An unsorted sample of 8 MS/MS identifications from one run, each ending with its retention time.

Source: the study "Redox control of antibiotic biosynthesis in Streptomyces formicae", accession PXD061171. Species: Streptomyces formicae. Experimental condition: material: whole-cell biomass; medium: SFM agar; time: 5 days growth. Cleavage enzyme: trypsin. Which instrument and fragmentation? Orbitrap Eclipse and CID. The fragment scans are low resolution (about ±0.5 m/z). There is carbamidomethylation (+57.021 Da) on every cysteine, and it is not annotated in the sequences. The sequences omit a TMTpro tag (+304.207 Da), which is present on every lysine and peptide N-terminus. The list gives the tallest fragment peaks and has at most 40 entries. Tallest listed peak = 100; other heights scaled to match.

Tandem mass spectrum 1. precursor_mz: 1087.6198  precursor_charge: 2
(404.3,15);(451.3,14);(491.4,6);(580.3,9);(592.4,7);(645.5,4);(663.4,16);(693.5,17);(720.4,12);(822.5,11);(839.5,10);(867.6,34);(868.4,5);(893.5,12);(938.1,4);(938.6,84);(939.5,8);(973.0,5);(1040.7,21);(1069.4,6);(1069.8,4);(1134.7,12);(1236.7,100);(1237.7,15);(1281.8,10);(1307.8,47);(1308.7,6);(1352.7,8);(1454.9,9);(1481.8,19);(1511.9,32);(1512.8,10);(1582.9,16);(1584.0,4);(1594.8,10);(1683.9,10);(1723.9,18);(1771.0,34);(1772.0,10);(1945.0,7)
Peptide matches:
#1 VSTAGFAPVFAELEK: confident
Annotated peaks:
* 404.3 = b1
* 451.3 = y1
* 491.4 = b2
* 580.3 = y2
* 592.4 = b3
* 645.5 = b4-18
* 663.4 = b4
* 693.5 = y3
* 720.4 = b5
* 822.5 = y4
* 839.5 = a6
* 867.6 = b6
* 868.4 = b6 isotope
* 893.5 = y5
* 938.6 = b7
* 939.5 = b7 isotope
* 1040.7 = y6
* 1134.7 = b9
* 1236.7 = y8
* 1237.7 = y8 isotope
* 1281.8 = b10
* 1307.8 = y9
* 1308.7 = y9 isotope
* 1352.7 = b11
* 1454.9 = y10
* 1481.8 = b12
* 1511.9 = y11
* 1512.8 = y11 isotope
* 1582.9 = y12
* 1584.0 = y12 isotope
* 1594.8 = b13
* 1683.9 = y13
* 1723.9 = b14
* 1771.0 = y14
* 1772.0 = y14 isotope
Retention time: 97.6 min

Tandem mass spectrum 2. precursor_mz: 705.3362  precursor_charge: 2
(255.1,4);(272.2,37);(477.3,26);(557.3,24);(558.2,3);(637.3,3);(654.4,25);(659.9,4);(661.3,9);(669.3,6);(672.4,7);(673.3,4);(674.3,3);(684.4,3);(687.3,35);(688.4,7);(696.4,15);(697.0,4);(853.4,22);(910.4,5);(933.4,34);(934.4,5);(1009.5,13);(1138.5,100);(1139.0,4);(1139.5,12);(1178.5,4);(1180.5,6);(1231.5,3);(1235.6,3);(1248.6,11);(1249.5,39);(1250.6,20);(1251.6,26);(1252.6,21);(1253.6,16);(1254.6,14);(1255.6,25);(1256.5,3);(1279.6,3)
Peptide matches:
#1 GDCSEGVEPR: confident
Annotated peaks:
* 255.1 = y2-17
* 272.2 = y2
* 477.3 = b2
* 557.3 = y5
* 558.2 = y5 isotope
* 637.3 = b3
* 669.3 = y6-17
* 853.4 = b5
* 910.4 = b6
* 933.4 = y8
* 934.4 = y8 isotope
* 1009.5 = b7
* 1138.5 = b8
* 1235.6 = b9
Retention time: 35.7 min

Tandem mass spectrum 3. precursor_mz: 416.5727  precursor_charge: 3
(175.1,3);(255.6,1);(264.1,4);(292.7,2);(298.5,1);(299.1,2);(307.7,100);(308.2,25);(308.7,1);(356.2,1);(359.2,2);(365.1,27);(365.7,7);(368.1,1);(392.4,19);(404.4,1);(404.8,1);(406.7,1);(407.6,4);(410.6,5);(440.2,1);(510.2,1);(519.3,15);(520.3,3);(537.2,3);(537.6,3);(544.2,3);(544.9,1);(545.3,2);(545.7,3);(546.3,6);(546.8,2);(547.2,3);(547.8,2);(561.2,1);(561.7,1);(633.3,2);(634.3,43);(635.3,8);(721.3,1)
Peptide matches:
#1 VDDSPVRR: confident
Annotated peaks:
* 175.1 = y1
* 264.1 = y4^2
* 307.7 = y5^2
* 365.1 = y6^2
* 410.6 = precursor-18^3
* 519.3 = b2
* 520.3 = b2 isotope
* 537.6 = b7^2
* 634.3 = b3
* 635.3 = b3 isotope
Retention time: 35.6 min

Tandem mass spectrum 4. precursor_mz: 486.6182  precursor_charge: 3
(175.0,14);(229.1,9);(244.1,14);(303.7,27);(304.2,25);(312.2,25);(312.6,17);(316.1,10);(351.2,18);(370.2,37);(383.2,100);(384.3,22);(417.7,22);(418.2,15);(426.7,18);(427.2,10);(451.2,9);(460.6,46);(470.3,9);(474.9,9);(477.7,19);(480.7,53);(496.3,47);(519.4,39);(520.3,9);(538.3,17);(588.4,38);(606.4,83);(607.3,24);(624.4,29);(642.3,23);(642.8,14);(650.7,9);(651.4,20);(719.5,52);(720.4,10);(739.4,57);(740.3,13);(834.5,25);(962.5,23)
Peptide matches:
#1 TLSIDQLAHR: confident
Annotated peaks:
* 175.0 = y1
* 312.2 = y2
* 312.6 = y5^2
* 370.2 = y6^2
* 383.2 = y3
* 384.3 = y3 isotope
* 417.7 = b5^2 or y7-18^2
* 426.7 = y7^2
* 470.3 = y8^2
* 480.7 = precursor-18^3
* 496.3 = y4
* 519.4 = b2
* 520.3 = b2 isotope
* 538.3 = b7^2
* 588.4 = b3-18
* 606.4 = b3
* 607.3 = b3 isotope
* 624.4 = y5
* 642.3 = b9^2
* 719.5 = b4
* 720.4 = b4 isotope
* 739.4 = y6
* 740.3 = y6 isotope
* 834.5 = b5
* 962.5 = b6
Retention time: 63.2 min

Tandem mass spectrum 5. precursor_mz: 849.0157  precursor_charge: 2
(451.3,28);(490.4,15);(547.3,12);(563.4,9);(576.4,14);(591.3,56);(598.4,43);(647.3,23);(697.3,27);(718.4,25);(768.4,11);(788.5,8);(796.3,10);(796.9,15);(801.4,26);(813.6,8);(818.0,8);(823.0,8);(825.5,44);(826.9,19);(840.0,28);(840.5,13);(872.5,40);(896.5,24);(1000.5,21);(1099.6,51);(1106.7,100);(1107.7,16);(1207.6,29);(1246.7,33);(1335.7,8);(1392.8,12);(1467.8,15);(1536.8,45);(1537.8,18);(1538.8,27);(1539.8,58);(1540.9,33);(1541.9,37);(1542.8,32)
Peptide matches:
#1 GQTPLAGAVFK: confident
Annotated peaks:
* 451.3 = y1
* 490.4 = b2
* 563.4 = a3
* 591.3 = b3
* 598.4 = y2
* 768.4 = y4
* 801.4 = b5
* 825.5 = y5
* 840.0 = precursor-18^2
* 872.5 = b6
* 896.5 = y6
* 1000.5 = b8
* 1099.6 = b9
* 1106.7 = y8
* 1107.7 = y8 isotope
* 1207.6 = y9
* 1246.7 = b10
* 1335.7 = y10
Retention time: 74.6 min

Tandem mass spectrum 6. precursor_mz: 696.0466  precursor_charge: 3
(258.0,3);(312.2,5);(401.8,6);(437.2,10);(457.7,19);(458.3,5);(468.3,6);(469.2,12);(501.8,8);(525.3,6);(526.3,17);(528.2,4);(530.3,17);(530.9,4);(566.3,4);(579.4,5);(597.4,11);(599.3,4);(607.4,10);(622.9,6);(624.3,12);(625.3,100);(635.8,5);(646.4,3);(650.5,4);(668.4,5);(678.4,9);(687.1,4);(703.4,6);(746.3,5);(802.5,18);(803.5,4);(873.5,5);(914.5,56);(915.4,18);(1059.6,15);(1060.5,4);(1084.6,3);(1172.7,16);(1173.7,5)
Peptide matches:
#1 ILDGVAEGLPAFATDHR: confident
Annotated peaks:
* 312.2 = y2
* 437.2 = b6^2
* 457.7 = y8^2
* 501.8 = b7^2
* 528.2 = y4
* 530.3 = b8^2
* 599.3 = y5
* 607.4 = y11^2
* 646.4 = b3
* 703.4 = b4
* 746.3 = y6
* 802.5 = b5
* 803.5 = b5 isotope
* 873.5 = b6
* 914.5 = y8
* 915.4 = y8 isotope
* 1059.6 = b8
* 1060.5 = b8 isotope
* 1084.6 = y10
* 1172.7 = b9
* 1173.7 = b9 isotope
Retention time: 90.5 min

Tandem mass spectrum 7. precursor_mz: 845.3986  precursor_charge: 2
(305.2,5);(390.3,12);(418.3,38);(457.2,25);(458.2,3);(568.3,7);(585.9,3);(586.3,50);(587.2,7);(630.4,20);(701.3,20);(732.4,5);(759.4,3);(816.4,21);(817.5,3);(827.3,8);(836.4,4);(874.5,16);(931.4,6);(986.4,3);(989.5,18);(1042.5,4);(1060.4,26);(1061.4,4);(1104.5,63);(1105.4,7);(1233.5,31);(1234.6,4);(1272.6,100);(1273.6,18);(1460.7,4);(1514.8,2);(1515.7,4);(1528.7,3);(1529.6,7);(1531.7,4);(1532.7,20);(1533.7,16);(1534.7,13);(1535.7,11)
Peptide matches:
#1 LPDEDDDEPQGR: confident
Annotated peaks:
* 390.3 = a1
* 418.3 = b1
* 457.2 = y4
* 458.2 = y4 isotope
* 568.3 = y5-18
* 586.3 = y5
* 587.2 = y5 isotope
* 630.4 = b3
* 701.3 = y6
* 759.4 = b4
* 816.4 = y7
* 817.5 = y7 isotope
* 836.4 = precursor-18^2
* 874.5 = b5
* 931.4 = y8
* 989.5 = b6
* 1042.5 = y9-18
* 1060.4 = y9
* 1061.4 = y9 isotope
* 1104.5 = b7
* 1105.4 = b7 isotope
* 1233.5 = b8
* 1234.6 = b8 isotope
* 1272.6 = y11
* 1273.6 = y11 isotope
* 1515.7 = b11
Retention time: 49.3 min

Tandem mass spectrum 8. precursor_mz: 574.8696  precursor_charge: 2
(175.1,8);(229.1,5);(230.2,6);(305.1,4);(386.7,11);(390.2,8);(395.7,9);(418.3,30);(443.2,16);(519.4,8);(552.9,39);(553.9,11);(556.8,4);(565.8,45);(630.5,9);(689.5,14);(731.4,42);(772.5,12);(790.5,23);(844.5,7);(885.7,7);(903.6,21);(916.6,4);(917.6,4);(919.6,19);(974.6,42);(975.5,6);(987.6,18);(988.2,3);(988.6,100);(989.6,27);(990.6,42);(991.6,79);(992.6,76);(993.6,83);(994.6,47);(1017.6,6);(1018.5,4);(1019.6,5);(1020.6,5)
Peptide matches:
#1 LTGLTLAR: confident
Annotated peaks:
* 175.1 = y1
* 229.1 = y2-17
* 390.2 = a1
* 418.3 = b1
* 443.2 = y4-17
* 519.4 = b2
* 565.8 = precursor-18^2
* 630.5 = y6
* 689.5 = b4
* 731.4 = y7
* 772.5 = b5-18
* 790.5 = b5
* 885.7 = b6-18
* 903.6 = b6
* 974.6 = b7
* 975.5 = b7 isotope
Retention time: 68.9 min